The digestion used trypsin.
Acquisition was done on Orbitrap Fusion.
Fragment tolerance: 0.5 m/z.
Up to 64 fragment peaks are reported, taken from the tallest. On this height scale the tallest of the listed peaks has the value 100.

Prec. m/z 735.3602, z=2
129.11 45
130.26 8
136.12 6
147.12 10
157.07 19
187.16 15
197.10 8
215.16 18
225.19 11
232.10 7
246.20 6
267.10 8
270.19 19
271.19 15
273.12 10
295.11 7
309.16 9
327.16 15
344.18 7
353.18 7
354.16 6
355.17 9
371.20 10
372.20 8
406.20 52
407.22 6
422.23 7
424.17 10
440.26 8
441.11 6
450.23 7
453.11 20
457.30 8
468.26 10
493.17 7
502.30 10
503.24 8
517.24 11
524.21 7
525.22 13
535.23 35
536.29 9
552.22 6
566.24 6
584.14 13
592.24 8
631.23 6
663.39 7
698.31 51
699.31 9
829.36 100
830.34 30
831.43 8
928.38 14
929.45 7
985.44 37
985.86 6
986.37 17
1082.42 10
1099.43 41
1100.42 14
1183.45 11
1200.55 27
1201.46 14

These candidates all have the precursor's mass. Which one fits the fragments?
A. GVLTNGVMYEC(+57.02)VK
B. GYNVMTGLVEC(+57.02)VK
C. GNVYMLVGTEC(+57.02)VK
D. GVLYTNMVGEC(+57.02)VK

Select A (GVLTNGVMYEC(+57.02)VK). The number of matched b and y ions is 14 for A, 5 for B, 6 for C and 9 for D.

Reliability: almost certain
Interpreted peaks:
m/z 829.36: y6
m/z 406.20: y3
m/z 698.31: y5
m/z 129.11: a2
m/z 1099.43: y9
m/z 985.44: y8
m/z 535.23: y4
m/z 830.34: y6 isotope
m/z 1200.55: y10
m/z 270.19: b3
m/z 157.07: b2
m/z 928.38: y7
m/z 1100.42: y9 isotope
m/z 1201.46: y10 isotope
m/z 525.22: b6-NH3
m/z 517.24: y4-H2O
m/z 1183.45: y10-NH3
m/z 147.12: y1
m/z 1082.42: y9-NH3
m/z 371.20: b4
m/z 468.26: b5-NH3
m/z 699.31: y5 isotope
m/z 536.29: y4 isotope
m/z 457.30: a5
m/z 929.45: y7 isotope
m/z 353.18: b4-H2O
m/z 524.21: b6-H2O
m/z 493.17: y8++
m/z 246.20: y2
m/z 407.22: y3 isotope
m/z 136.12: imm Y